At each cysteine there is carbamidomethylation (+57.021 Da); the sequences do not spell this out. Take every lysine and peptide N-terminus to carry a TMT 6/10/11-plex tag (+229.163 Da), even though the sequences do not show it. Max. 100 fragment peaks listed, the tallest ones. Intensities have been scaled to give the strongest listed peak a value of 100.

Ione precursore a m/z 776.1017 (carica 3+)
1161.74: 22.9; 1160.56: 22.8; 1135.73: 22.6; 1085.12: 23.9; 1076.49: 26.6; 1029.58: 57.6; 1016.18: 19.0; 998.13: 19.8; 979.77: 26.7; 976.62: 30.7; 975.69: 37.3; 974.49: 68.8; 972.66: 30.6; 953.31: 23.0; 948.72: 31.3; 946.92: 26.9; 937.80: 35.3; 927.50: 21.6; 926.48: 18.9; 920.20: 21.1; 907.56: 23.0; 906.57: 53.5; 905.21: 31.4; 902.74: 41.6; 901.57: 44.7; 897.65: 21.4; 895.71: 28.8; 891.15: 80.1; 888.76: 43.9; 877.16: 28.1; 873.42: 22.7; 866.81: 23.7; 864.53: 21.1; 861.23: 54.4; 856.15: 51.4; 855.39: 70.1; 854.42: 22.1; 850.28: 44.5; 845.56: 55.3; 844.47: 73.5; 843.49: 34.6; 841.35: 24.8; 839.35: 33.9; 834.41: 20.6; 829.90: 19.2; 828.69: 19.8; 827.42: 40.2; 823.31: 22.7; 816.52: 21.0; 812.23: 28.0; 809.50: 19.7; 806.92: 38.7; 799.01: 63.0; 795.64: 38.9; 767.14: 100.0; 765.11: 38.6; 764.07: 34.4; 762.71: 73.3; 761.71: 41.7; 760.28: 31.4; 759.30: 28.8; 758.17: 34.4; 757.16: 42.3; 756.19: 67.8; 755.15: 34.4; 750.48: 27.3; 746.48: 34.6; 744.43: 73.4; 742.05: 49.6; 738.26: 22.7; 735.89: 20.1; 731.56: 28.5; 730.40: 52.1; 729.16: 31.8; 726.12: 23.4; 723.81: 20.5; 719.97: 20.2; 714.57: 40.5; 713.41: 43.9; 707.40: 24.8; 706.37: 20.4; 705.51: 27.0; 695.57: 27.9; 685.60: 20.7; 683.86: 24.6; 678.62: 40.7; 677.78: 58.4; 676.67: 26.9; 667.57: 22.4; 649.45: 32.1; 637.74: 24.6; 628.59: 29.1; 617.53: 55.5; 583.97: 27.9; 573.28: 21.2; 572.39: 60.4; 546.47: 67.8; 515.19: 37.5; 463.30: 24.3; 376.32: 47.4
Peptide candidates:
1. IGDLQAFQ(+0.98)GHGAGNLAGLK	0.95
PTMs: deamidation on Q8
Molecular formula: C98[13C]8H170N26[15N]2O30
Theoretical neutral mass: 2325.2847 Da
Explained intensity: 34%
Bonds covered: 13 of 18
Source protein: Amino acid transporter heavy chain SLC3A2 (SLC3A2, P08195)
Location: 227-245
Organism: Homo sapiens
Neutral mass: 2325.283 Da
Order not fixed by the main ion series: I1-D3, Q5-A6, Q8-G9, G17-L18
Peak assignments:
376.32	y(1)
546.47	y(3)
617.53	y(4)
730.40	y(5)
844.47	y(6)
901.57	y(7)
972.66	y(8)
1029.58	y(9)
583.97	y(10)++
750.48	y(13)++
850.28	y(15)++
906.57	y(16)++
827.42	b(6)
974.49	b(7)
1160.56	b(9)
649.45	b(10)++
677.78	b(11)++
713.41	b(12)++
742.05	b(13)++
799.01	b(14)++
855.39	b(15)++
891.15	b(16)++
809.50	b(6)-H2O
515.19	b(3) or y(9)++
731.56	y(5) iso1
975.69	b(7) iso1

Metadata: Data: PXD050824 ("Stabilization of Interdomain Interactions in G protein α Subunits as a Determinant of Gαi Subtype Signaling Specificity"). Species sampled: Homo sapiens. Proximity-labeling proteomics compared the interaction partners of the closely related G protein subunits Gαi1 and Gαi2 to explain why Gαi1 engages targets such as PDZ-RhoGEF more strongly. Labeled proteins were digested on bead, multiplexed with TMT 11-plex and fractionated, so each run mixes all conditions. Peptides were generated by digestion with trypsin. Acquired on Orbitrap Fusion with CID. Low-resolution MS/MS; allow 0.5 m/z on fragment masses.